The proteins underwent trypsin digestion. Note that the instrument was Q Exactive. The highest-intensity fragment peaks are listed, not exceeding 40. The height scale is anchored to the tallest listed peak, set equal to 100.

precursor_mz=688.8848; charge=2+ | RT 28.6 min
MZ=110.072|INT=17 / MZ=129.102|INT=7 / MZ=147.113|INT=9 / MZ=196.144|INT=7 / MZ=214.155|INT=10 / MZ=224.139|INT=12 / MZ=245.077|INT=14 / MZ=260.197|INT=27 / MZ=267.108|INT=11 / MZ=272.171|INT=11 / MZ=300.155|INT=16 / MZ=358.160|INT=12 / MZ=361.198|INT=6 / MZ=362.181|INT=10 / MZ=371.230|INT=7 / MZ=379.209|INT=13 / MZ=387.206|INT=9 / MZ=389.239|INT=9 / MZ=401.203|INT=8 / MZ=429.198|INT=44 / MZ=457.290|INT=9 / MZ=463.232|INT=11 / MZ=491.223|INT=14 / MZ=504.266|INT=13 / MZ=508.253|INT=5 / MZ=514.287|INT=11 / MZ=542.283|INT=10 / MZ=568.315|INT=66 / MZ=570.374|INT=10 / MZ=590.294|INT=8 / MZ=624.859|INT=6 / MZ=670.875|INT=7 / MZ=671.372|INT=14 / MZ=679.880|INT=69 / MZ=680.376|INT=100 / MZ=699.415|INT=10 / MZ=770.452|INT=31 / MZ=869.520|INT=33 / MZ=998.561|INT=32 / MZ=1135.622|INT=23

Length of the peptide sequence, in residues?
12 residues in total.

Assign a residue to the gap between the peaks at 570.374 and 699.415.
It works out to 129.041, which fits glutamate (E) (residue mass 129.043).

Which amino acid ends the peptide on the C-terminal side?
Arginine, R.

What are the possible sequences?
QLHEVAELGKPR
Certainty: 0.99
Other candidates: none

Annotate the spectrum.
[(110.072, "Imm-H"), (214.155, "a2"), (224.139, "b2-18"), (267.108, "int HE"), (272.171, "y2"), (300.155, "int EVA"), (361.198, "b3-18"), (362.181, "b3-17"), (379.209, "b3"), (429.198, "int EVAE"), (457.290, "y4"), (491.223, "b4-17"), (508.253, "b4"), (568.315, "y10^2+"), (570.374, "y5"), (590.294, "b5-17"), (624.859, "y11^2+"), (679.880, "precursor-18^2+"), (680.376, "precursor-17^2+"), (699.415, "y6"), (770.452, "y7"), (869.520, "y8"), (998.561, "y9"), (1135.622, "y10")]

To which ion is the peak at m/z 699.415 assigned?
The peak at m/z 699.415 comes from y6, that is, the last 6 residues (ELGKPR), charge 1+.

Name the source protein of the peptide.
Uncharacterized protein (F7D13_15245, A0ABX6EKF6, Methylocystis rosea), residues 222 to 233; it is shared, with other genes numbering 1.

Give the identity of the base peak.
m/z 680.376: precursor-17^2+, the whole peptide after loss of ammonia.

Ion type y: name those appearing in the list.
y2, y4, y5, y6, y7, y8, y9, y10 and y11.